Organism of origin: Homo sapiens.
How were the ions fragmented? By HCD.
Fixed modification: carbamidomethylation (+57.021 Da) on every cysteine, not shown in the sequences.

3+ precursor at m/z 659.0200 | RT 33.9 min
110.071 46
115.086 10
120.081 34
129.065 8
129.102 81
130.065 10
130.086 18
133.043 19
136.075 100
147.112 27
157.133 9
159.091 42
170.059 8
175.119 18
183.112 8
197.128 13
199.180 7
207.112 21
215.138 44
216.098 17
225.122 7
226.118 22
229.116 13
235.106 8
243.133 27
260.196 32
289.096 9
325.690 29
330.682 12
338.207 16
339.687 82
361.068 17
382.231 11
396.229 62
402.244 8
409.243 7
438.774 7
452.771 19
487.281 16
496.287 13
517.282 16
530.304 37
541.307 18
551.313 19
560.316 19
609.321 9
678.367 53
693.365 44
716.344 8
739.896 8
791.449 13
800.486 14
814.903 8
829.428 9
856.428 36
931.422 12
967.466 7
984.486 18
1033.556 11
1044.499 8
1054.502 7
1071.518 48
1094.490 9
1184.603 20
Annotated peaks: 175.119 -> y1 +R, 402.244 -> y4 +GVA, 530.304 -> y6 +GA, 693.365 -> y7 +Y, 856.428 -> y8 +Y, 984.486 -> y9 +Q, 1071.518 -> y10 +S, 1184.603 -> y11 +L, 541.307 -> b5, 678.367 -> b6 +H, 339.687 -> b6++, 791.449 -> b7 +L, 396.229 -> b7++, 452.771 -> b8++ +L, 496.287 -> b9++ +S, 560.316 -> b10++ +Q, 967.466 -> y9-NH3, 1054.502 -> y10-NH3, 330.682 -> b6-H2O++, 487.281 -> b9-H2O++, 551.313 -> b10-H2O++, 129.065 -> internal-GA, 216.098 -> internal-SQ, 110.071 -> Imm-H, 136.075 -> Imm-Y
Plausible peptides:
1. RPSLSHLLSQYYGAGVAR [0.99]
Precursor mass error: -2.7 ppm
Bond coverage: 10 of 17
Species: Homo sapiens
Measured neutral mass: 1974.038 Da
Residues the ladder does not order: R1-S5, G13-A14, G15-A17